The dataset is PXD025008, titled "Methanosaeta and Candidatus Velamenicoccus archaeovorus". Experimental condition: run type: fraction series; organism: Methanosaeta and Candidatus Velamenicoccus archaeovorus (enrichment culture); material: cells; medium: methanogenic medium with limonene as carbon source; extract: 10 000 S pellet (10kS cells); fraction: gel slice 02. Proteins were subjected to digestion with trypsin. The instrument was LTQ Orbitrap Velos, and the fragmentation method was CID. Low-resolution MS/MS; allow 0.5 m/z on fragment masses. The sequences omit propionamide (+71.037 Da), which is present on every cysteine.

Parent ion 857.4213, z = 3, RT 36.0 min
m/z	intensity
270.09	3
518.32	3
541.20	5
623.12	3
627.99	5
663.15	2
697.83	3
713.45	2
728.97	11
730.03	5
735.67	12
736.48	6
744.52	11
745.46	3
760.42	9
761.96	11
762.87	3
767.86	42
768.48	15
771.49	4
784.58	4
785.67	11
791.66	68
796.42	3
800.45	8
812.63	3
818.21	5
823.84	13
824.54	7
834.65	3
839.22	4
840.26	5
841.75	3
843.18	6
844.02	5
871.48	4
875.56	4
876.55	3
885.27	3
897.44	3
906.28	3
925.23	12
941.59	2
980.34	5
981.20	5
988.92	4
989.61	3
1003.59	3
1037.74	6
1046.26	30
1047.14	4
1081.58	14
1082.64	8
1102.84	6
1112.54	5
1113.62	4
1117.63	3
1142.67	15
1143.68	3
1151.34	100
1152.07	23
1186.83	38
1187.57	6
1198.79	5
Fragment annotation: y4 = 518.32, y6 +LE = 760.42, y7 +D = 875.56, y8 +K = 1003.59, y9 +N = 1117.63, y15^2+ = 925.23, y17^2+ +NQ = 1046.26, y19^2+ +PI = 1151.34, y19^3+ = 767.86, y20^2+ +A = 1186.83, y20^3+ = 791.66, y21^3+ +P = 823.84, b3 +TPA = 270.09, b11 = 1187.57, b14^2+ +EHN = 784.58, b21^2+ = 1198.79, y19-H2O^3+ = 761.96, y18^3+ or y12^2+ = 735.67
Candidate sequences:
- TPAPINQYSQSEHNKDLETLER, probability 99%
Modified residues: none
Monoisotopic mass: 2569.2409 Da
Intensity explained: 58%
Bonds covered: 12 of 21
Precursor neutral mass: 2569.242 Da
Order taken from the database: P4-I5, N6-Q7, Y8-S11, E12-H13, L17-E18, T19-E21